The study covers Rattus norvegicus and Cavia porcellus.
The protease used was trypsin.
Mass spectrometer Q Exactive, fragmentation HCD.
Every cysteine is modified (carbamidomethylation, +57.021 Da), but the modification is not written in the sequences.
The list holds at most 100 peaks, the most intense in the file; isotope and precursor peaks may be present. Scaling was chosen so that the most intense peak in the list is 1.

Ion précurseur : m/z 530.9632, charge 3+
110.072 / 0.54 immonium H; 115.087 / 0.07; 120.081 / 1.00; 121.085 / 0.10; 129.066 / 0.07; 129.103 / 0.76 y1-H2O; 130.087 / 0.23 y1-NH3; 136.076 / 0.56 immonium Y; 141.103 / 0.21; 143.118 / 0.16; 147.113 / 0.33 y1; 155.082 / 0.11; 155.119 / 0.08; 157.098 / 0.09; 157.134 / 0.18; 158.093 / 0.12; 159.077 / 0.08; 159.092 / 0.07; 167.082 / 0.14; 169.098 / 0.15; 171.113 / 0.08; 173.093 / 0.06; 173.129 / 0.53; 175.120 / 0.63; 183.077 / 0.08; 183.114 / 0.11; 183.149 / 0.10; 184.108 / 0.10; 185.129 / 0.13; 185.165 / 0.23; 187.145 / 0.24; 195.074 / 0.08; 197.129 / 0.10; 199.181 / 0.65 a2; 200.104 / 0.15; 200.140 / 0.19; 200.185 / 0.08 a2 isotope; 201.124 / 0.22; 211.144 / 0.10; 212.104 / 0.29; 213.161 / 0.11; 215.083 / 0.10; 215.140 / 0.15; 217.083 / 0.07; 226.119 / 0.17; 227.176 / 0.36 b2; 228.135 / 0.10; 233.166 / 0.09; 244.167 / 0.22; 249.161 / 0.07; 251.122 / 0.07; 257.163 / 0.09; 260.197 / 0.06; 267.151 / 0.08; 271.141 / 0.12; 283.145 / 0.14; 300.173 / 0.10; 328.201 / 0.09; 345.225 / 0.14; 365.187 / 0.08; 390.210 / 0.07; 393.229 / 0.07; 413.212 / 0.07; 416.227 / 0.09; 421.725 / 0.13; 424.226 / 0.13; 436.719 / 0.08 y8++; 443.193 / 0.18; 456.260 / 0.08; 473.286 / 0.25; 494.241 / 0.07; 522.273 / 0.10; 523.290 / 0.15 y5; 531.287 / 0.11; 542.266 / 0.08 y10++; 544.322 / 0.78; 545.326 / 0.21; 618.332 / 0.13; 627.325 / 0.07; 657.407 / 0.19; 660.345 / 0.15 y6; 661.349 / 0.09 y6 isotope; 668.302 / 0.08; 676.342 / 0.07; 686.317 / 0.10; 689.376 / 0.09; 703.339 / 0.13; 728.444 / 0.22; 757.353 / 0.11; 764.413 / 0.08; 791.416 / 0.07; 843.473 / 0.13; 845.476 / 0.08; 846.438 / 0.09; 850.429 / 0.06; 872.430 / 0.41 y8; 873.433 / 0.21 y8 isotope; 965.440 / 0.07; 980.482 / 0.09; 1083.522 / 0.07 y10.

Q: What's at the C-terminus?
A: Lysine, written K.

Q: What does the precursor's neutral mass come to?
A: 1589.868 Da, where the mass equals 3 times (m/z − 1.00728).

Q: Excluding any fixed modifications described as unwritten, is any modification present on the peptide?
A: No modification to report.

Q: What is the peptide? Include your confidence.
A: IILPAPNPDHVGGYK
Match probability: 99%

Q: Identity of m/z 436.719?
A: m/z: 436.719 | Ion: y8++ | Description: the last 8 residues (PDHVGGYK), charge 2+

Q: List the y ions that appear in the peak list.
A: y1, y5, y6, y8 and y10.

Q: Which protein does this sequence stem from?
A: Electrogenic aspartate/glutamate antiporter SLC25A13, mitochondrial (SLC25A13, A0A286XNQ1, Cavia porcellus), residues 627 to 641.